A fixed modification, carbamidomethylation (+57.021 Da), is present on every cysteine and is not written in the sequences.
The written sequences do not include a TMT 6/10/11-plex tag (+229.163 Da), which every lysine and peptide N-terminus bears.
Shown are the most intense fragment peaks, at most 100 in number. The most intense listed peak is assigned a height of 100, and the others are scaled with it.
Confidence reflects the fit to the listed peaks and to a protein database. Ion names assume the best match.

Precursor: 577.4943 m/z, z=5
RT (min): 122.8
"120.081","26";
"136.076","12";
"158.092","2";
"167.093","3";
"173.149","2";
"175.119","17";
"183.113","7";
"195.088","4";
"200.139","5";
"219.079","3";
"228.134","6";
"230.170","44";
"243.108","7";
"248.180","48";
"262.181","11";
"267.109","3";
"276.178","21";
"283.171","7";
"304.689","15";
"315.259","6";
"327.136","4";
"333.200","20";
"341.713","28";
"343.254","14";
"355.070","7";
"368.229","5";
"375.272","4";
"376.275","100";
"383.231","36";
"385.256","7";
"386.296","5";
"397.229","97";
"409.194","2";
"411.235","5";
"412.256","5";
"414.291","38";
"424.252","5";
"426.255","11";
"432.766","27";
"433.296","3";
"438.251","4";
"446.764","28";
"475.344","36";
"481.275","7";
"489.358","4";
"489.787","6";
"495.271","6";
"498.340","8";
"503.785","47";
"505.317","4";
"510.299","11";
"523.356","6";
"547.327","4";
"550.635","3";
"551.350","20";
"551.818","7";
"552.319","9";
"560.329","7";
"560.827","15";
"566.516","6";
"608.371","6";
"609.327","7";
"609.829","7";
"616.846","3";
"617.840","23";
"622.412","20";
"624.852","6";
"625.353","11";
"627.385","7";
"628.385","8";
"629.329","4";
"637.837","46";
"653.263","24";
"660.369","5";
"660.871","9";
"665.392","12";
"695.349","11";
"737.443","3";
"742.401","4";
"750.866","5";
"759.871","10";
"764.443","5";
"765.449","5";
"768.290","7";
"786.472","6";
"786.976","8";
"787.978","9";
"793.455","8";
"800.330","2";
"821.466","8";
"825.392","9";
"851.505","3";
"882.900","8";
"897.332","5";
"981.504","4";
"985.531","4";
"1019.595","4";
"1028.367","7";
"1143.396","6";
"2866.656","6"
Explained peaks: 376.28 y1 +K, 475.34 y2 +V, 622.41 y3 +F, 737.44 y4 +D, 981.50 y6 +DE, 637.84 y8++ +HR, 695.35 y9++ +D, 759.87 y10++ +E, 825.39 y11++ +M, 882.90 y12++ +D, 343.25 b1 +L, 414.29 b2 +A, 551.35 b3 +H, 276.18 b3++, 608.37 b4 +G, 304.69 b4++, 665.39 b5 +G, 333.20 b5++, 793.46 b6 +Q, 397.23 b6++, 446.76 b7++ +V, 503.79 b8++ +N, 560.33 b9++ +L, 617.84 b10++ +D, 629.33 y8-NH3++, 750.87 y10-H2O++, 438.25 b7-NH3++, 495.27 b8-NH3++, 551.82 b9-NH3++, 609.33 b10-NH3++, 315.26 a1, 386.30 a2, 523.36 a3, 167.09 HG-CO internal, 195.09 HG internal, 200.14 QV-CO internal, 228.13 QV internal, 243.11 GGQ internal, 409.19 DHR internal, 120.08 imm. F, 230.17 whole tag, 552.32 b9-NH3++ iso1, 609.83 b10-NH3++ iso1
Peptide: LAHGGQVNLDMEDHRDEDFVK (very high)
Bonds covered: 18 of 20 | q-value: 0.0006 | From protein: NSFL1 cofactor p47 (NSFL1C, Q9UNZ2) | Protein's organism: Homo sapiens | Observed mass: 2882.435 Da

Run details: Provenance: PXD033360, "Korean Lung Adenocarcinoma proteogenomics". This one is from Homo sapiens. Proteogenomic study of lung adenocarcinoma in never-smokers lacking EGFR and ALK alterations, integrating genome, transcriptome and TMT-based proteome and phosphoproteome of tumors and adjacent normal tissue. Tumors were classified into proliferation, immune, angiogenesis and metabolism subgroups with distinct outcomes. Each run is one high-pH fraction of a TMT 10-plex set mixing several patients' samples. Sample conditions: material: lung tissue; clinical group: never-smoker lung adenocarcinoma without EGFR or ALK alteration; extract: tryptic peptides, high-pH reversed-phase fraction, global proteome; fraction: 1. Digested with trypsin. Instrument = Q Exactive; fragmentation = HCD.